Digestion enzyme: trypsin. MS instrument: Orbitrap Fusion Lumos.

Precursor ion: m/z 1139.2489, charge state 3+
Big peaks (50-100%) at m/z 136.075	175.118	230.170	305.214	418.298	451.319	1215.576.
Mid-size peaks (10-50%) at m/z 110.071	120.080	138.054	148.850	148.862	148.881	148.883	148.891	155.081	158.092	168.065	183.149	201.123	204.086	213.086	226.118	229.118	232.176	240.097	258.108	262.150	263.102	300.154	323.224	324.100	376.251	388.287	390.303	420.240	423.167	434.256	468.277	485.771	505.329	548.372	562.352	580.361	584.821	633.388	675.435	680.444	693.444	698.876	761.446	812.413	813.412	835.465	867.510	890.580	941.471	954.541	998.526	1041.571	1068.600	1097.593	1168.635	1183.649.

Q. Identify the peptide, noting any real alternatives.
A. EK(tmtpro)LC(cam)YVALDFEQEMATAASSSSLEK(tmtpro) (99%)

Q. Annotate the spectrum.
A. imm(F) = 120.080, imm(Y) = 136.075, int(ALD) = 300.154, cleaved tag = 305.214, int(C(cam)YV) = 423.167, y5²⁺ = 434.256, y1 = 451.319, b2 = 562.352, y2 = 580.361, b7²⁺ = 584.821, b3 = 675.435, y3 = 693.444, b9²⁺ = 698.876, b4 = 835.465, y5 = 867.510, y6 = 954.541, b5 = 998.526, y7 = 1041.571, b6 = 1097.593, b7 = 1168.635, y9 = 1183.649

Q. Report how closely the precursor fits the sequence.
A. Theoretical m/z = 1139.2467, thus error = +1.9 ppm.

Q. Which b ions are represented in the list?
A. b2, b3, b4, b5, b6, b7 and b9.

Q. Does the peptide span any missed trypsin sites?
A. Yes, 1: after K2.

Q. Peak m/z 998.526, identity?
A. Assignment for m/z 998.526: b5, i.e. the first 5 residues (EKLCY), charge 1+.